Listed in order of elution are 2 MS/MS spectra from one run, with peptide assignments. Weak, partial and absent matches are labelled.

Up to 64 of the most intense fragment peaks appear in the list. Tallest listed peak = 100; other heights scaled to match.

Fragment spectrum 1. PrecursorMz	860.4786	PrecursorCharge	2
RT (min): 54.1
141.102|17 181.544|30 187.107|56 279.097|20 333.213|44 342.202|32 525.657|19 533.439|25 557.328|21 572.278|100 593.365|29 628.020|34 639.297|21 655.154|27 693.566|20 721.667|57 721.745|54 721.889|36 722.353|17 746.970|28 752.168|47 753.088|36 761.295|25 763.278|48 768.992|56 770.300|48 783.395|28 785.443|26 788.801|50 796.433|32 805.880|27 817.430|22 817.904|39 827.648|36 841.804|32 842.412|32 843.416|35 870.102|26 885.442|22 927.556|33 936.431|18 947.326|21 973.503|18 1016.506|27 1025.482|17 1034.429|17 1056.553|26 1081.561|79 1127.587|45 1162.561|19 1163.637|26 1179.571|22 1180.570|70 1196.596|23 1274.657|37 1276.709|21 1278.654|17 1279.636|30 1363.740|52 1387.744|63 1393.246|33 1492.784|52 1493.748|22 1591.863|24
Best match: KVESLQEEIAFLK[Carboxymethyl]K, 65% / KVESLQEEIAFLKK[Carboxymethyl], 10%
Assigned peaks (first sequence): 333.213 -> y2, 593.365 -> y4, 1163.637 -> y9, 1276.709 -> y10, 1363.740 -> y11, 1492.784 -> y12, 1591.863 -> y13, 796.433 -> y13 2+, 557.328 -> b5, 1056.553 -> b9, 1127.587 -> b10, 1274.657 -> b11, 1387.744 -> b12

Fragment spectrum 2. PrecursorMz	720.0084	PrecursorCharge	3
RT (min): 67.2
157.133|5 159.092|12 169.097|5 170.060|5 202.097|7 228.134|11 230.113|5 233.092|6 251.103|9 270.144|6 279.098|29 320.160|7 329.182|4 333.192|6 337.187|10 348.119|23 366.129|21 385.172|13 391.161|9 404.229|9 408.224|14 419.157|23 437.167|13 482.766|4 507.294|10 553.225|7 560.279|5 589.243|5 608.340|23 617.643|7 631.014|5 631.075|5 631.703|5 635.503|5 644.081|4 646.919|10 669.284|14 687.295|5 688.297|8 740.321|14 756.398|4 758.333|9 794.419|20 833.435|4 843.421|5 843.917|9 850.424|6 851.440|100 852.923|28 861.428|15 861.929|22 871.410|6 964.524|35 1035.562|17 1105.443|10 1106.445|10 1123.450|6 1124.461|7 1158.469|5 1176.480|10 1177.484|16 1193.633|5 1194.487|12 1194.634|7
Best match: YDSAPATDGSGTALGWTVAW[Trp->Kynurenin]K, 90%
Modifications: oxidation to kynurenine on W20
Mass error: +0.9 ppm
Matched intensity: 68%
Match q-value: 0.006
Assigned peaks: 337.187 -> y2, 169.097 -> y2 2+, 408.224 -> y3, 507.294 -> y4, 608.340 -> y5, 794.419 -> y6, 851.440 -> y7, 964.524 -> y8, 482.766 -> y8 2+, 1035.562 -> y9, 1193.633 -> y11, 861.428 -> y17 2+, 279.098 -> b2, 366.129 -> b3, 437.167 -> b4, 1123.450 -> b12, 1194.487 -> b13, 320.160 -> y2-NH3, 833.435 -> y7-H2O, 348.119 -> b3-H2O, 419.157 -> b4-H2O, 688.297 -> b7-H2O, 1105.443 -> b12-H2O, 1176.480 -> b13-H2O, 251.103 -> a2, 230.113 -> internal-GTA, 270.144 -> internal-PAT, 385.172 -> internal-PATD, 159.092 -> W immonium, 861.929 -> y17 2+ iso1, 1106.445 -> b12-H2O iso1, 1124.461 -> b12 iso1, 1194.634 -> y11 iso1

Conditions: Sample species: Homo sapiens. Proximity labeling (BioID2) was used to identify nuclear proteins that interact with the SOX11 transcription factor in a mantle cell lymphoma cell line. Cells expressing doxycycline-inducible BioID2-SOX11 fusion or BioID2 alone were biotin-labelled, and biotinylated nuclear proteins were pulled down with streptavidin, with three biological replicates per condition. Sample details: strain: JVM2; material: nuclear protein extract; genotype: BioID2 only (control); treatment: doxycycline 0.1 ug/mL and biotin 50 uM; time: 24 h; extract: streptavidin pull-down of biotinylated proteins. Digestion was done with trypsin. Fragmentation by HCD; spectra measured on Orbitrap Fusion Lumos.